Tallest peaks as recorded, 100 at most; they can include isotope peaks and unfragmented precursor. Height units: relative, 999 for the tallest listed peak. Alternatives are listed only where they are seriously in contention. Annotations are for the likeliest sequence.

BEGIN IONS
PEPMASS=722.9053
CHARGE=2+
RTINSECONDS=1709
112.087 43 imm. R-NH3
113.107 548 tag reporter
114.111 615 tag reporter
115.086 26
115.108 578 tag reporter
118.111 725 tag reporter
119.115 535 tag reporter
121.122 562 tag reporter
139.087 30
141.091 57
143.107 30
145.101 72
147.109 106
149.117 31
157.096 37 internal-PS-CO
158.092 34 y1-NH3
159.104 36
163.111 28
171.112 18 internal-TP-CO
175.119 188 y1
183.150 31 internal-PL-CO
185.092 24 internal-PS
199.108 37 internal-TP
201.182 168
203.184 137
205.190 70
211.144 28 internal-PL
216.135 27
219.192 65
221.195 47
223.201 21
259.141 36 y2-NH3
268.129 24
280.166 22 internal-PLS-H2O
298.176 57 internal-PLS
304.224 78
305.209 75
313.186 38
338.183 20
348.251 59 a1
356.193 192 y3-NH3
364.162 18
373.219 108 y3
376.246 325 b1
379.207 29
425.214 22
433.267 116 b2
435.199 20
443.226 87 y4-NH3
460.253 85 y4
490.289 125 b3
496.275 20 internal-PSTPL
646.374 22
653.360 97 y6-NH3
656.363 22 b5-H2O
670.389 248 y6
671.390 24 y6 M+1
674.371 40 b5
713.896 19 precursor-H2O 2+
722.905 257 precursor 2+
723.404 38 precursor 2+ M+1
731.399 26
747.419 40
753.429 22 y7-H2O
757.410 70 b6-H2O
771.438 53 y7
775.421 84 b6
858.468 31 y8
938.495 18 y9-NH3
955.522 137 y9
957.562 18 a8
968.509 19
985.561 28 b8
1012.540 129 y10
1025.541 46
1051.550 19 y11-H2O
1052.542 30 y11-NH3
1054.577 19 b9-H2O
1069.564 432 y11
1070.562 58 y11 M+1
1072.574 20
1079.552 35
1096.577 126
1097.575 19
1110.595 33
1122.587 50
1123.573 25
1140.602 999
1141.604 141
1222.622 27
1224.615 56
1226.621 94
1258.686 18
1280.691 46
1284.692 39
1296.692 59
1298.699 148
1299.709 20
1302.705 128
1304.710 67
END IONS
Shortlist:
1) (+304.21)-AGGPSTPLSPTR (99%)
Mods: an iTRAQ 8-plex tag on the N-terminus
Precursor mass error: -1.9 ppm
Protein match: Lamin-B2 (LMNB2, A0A452EGB7)
Residues: 29-40
Precursor neutral mass: 1443.796 Da
Residues whose order the peaks leave open: P7-L8, P10-T11

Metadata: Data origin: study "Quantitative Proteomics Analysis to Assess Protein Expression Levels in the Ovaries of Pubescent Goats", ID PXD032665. Origin (species): Capra hircus. Sample details: strain: Anhui white goat; material: ovary; itraq mix: prepubertal and pubertal ovaries. Proteins were subjected to digestion with trypsin. Instrument for these spectra: Q Exactive HF.